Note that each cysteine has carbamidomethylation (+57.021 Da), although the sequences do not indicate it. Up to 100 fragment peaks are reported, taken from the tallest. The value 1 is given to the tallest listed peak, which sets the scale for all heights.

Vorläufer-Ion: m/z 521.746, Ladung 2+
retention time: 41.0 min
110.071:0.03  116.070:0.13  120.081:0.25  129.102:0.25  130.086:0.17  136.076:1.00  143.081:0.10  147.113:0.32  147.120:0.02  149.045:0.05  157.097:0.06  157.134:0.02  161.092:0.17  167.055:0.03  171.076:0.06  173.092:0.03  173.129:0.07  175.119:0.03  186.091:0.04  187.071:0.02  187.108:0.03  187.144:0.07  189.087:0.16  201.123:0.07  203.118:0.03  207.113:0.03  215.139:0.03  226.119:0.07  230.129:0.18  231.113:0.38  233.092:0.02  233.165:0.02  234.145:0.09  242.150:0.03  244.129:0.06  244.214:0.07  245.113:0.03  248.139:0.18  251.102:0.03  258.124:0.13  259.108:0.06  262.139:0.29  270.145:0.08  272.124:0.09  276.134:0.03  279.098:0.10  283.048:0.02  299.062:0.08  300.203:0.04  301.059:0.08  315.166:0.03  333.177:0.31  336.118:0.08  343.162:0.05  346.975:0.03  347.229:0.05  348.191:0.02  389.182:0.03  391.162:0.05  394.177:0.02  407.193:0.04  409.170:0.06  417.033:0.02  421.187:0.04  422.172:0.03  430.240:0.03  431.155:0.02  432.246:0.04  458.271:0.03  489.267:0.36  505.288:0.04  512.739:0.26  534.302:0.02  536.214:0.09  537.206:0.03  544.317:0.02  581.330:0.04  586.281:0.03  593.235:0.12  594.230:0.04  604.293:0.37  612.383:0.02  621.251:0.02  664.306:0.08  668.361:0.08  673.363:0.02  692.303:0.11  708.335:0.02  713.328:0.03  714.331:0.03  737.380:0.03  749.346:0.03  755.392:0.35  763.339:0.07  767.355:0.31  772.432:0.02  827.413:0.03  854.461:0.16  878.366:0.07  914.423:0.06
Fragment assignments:
y1 147.113
y2 262.139
y3 333.177
y4 432.246
y5 489.267
y6 604.293
y7 767.355
y8 914.423
b2 276.134
y1-H2O 129.102
y1-NH3 130.086
y2-H2O 244.129
y2-NH3 245.113
y3-H2O 315.166
y6-H2O 586.281
y7-H2O 749.346
b2-H2O 258.124
b2-NH3 259.108
b3-H2O 421.187
b3-NH3 422.172
b4-H2O 536.214
b5-H2O 593.235
b6-H2O 692.303
b7-H2O 763.339
b8-H2O 878.366
a2 248.139
p-H2O++ 512.739
internal GV 157.097
internal AD 187.071
internal YD-CO 251.102
internal DGV 272.124
internal YD 279.098
internal YDG 336.118
internal DGVA 343.162
imm(F) 120.081
imm(Y) 136.076
Proposed peptide: QFYDGVADK (high)
Modifications: none
Molecular formula: C47H67N11O16
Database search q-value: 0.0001
Protein's organism: Entamoeba histolytica
Precursor neutral mass: 1041.477 Da
Stretches of unproven order: none

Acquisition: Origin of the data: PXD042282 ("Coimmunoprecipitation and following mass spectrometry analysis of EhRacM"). Source organism: Entamoeba histolytica HM-1:IMSS. Recorded for this sample: strain: HM-1:IMSS; material: trophozoites; genotype: empty vector (pEhEx-HA mock); treatment: DSP crosslinking; medium: BIS medium; extract: anti-HA co-immunoprecipitation eluate. Enzymatic digestion was performed using trypsin. Measurements were performed with Orbitrap Fusion Lumos as the instrument.